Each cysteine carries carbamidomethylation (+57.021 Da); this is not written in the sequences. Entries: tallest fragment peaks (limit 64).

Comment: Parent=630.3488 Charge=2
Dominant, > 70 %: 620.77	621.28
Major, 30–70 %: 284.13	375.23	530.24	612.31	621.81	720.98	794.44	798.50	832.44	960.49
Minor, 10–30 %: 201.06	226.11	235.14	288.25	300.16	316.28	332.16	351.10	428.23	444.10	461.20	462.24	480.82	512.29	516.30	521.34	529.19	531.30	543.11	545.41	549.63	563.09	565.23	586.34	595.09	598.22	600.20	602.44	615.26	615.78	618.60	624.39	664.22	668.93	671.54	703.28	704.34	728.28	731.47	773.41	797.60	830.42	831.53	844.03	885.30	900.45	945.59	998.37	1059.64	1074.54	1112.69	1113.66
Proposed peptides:
  SLVQTENLSLR	high, 99%
Modified residues: none; Molecular formula: C53H94N16O19; Calculated monoisotopic mass: 1258.6881 Da; Precursor mass error: -4.0 ppm; Bonds covered: 7 of 10; Organism: Prymnesium parvum; Precursor neutral mass: 1258.683 Da
Explained peaks: 621.28 is prec-H2O^2+, 960.49 is y8, 832.44 is y7, 530.24 is y9^2+, 375.23 is y3, 602.44 is y5, 731.47 is y6, 428.23 is b4, 288.25 is y2, 300.16 is b3, 201.06 is b2, 512.29 is b5-NH3, 529.19 is b5, 480.82 is y8^2+, 1059.64 is y9

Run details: Source organism: Prymnesium parvum. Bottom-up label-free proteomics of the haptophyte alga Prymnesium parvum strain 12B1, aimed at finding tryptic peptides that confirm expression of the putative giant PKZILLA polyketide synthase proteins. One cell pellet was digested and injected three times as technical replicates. Conditions of this sample: strain: 12B1; material: lyophilized cell pellet; extract: tryptic peptides (urea/SDS lysate). Digestion was done with trypsin. Acquisition: CID on Orbitrap Fusion. Fragment masses are of low resolution, good to about 0.5 m/z.